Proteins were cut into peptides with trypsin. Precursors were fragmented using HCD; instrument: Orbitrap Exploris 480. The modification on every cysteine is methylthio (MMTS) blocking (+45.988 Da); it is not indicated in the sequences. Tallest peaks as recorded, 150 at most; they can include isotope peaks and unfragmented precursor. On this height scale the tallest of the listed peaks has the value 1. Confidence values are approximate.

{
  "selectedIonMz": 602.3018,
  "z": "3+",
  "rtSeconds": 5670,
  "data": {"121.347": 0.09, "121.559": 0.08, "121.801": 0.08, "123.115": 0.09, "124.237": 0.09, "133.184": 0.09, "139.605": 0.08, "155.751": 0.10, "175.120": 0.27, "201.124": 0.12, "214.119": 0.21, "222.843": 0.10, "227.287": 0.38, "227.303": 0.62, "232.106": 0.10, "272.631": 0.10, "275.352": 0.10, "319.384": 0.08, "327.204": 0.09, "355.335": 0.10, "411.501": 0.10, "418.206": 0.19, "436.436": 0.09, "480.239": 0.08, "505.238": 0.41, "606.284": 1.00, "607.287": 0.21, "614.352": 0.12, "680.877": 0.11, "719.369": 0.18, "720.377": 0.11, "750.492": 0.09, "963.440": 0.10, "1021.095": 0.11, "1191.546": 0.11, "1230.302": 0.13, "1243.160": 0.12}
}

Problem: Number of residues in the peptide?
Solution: 17 residues long.

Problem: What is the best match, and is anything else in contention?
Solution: VNLSTVLDDEITSGADR [very strong, 99%]

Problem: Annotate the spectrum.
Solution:
175.120 → y1
201.124 → internal LS
214.119 → b2
327.204 → b3
418.206 → y4
505.238 → y5
606.284 → y6
607.287 → y6 isotope
614.352 → b6
719.369 → y7
720.377 → y7 isotope
963.440 → y9
1191.546 → y11